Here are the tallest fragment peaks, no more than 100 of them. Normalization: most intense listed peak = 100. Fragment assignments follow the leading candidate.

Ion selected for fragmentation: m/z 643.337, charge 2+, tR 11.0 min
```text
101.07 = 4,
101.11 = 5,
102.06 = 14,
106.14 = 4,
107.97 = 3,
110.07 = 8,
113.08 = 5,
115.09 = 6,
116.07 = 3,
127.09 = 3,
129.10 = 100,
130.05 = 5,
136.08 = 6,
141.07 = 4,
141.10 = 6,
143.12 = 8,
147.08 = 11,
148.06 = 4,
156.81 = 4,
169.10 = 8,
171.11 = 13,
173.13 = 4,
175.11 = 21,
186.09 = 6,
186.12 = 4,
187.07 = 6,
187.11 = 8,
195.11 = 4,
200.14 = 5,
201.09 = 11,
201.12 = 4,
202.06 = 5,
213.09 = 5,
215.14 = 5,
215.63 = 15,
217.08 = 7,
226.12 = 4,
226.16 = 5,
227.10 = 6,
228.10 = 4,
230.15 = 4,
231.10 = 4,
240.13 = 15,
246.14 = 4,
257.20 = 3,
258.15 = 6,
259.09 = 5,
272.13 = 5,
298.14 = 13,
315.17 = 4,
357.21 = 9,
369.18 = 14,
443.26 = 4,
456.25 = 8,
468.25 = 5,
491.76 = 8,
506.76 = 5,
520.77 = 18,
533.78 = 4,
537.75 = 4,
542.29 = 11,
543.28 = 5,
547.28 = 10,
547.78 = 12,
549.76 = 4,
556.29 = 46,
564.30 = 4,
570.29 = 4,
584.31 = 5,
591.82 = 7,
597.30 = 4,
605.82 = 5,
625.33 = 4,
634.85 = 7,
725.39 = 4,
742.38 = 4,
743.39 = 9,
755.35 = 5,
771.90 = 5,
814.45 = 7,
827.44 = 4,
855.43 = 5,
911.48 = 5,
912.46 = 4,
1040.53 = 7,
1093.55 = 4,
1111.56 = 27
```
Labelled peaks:
556.29: b10 2+
1111.56: b10
175.11: y2
520.77: b9 2+
240.13: b2-H2O
102.06: imm. E
369.18: int(PAEA)
298.14: int(EPA)
547.78: b10-NH3 2+
547.28: b10-H2O 2+
357.21: b3
743.39: b6
456.25: b8 2+
1040.53: b9
258.15: b2
605.82: b11 2+
543.28: y6
101.11: a1
272.13: int(AEA)
911.48: b8
246.14: y3
597.30: b11-NH3 2+
725.39: b6-H2O
230.15: a2
1093.55: b10-H2O
First choice: KEVKEEPAEAVG, probability 99%
Modifications: none
Backbone bonds with an ion: 7 of 11
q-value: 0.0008
Protein: Troponin I (B9VJM2)
Location: 141-152

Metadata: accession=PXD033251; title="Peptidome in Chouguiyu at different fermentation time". Sample organism: Siniperca chuatsi. Recorded for this sample: material: fermented fish (Chouguiyu); treatment: spontaneous fermentation; time: 8 days fermentation; extract: peptide extract (0.01 M HCl, ethanol deproteinised). Proteolytic digestion was not part of the sample preparation. Instrument and fragmentation method: Q Exactive HF, HCD.